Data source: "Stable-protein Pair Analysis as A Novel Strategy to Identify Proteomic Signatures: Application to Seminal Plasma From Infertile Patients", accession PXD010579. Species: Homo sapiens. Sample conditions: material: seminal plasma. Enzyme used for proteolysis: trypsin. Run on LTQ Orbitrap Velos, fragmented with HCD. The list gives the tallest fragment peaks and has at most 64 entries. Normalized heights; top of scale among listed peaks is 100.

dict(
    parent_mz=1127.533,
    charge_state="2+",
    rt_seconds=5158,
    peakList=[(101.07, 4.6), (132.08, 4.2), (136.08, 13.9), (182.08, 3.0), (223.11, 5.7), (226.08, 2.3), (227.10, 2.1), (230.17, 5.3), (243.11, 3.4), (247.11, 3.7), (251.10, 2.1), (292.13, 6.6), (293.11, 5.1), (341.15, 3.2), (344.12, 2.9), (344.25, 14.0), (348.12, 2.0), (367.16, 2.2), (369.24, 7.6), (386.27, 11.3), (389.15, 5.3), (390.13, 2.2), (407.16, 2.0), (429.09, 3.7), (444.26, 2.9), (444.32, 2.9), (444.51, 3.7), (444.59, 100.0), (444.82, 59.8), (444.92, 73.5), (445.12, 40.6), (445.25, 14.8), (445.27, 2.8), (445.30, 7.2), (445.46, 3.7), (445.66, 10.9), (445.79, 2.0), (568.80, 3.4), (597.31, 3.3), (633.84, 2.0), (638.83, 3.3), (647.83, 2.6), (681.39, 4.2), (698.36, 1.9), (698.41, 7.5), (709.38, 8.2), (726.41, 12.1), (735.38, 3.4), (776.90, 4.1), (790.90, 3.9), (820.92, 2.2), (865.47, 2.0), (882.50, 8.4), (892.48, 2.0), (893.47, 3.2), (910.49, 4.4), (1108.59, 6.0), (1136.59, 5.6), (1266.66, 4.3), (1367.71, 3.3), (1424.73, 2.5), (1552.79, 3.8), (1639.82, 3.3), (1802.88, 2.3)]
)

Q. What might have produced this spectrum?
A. (+229.16)-RPGGEPSPEGTTGQSYNQY (confidence 99%)

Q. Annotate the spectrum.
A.
101.07	Imm-Q
136.08	Imm-Y
182.08	y1
230.17	cleaved tag
292.13	y2-H2O
293.11	y2-NH3
386.27	b1
407.16	y3-NH3
568.80	b9²⁺
597.31	b10²⁺
638.83	b11-H2O²⁺
647.83	b11²⁺
698.36	b12²⁺
698.41	a5
709.38	b5-NH3
726.41	b5
790.90	b14²⁺
882.50	a7
892.48	b7-H2O
893.47	b7-NH3
910.49	b7
1108.59	a9
1136.59	b9

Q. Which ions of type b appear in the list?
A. b1, b5, b7, b9, b10, b11, b12 and b14.

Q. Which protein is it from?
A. Fibronectin (FN1, P02751), residues 2426 to 2444.

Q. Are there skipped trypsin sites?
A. No missed cleavages.